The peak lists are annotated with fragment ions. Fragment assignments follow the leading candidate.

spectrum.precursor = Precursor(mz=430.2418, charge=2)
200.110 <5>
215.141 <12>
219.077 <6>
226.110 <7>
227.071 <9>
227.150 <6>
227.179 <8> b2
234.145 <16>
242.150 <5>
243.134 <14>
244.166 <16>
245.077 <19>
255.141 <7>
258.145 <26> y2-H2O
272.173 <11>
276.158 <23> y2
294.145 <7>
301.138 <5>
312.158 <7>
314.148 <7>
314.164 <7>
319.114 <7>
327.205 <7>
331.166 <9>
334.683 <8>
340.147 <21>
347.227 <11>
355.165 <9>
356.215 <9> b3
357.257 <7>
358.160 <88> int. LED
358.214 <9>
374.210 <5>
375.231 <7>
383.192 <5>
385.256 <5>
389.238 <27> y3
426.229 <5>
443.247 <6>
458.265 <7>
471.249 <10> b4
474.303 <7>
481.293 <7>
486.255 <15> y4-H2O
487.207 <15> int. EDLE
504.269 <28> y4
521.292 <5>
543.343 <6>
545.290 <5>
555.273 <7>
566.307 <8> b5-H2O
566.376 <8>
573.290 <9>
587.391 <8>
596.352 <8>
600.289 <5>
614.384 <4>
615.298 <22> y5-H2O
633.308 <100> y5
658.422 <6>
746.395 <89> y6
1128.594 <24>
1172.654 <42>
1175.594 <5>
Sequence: LLEDLEK
Posterior probability: 0.50
Lower-ranked matches: LLEDIEK (0.50)
These differ only by I and L, which have the same mass.
Neutral mass: 858.469 Da

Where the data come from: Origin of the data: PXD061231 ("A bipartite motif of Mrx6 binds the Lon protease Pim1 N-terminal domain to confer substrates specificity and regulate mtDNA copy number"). Taxon: Saccharomyces cerevisiae. The digesting enzyme was trypsin. Instrument = impact II. Processing: isotope clusters collapsed and converted to charge 1; other peaks left as measured.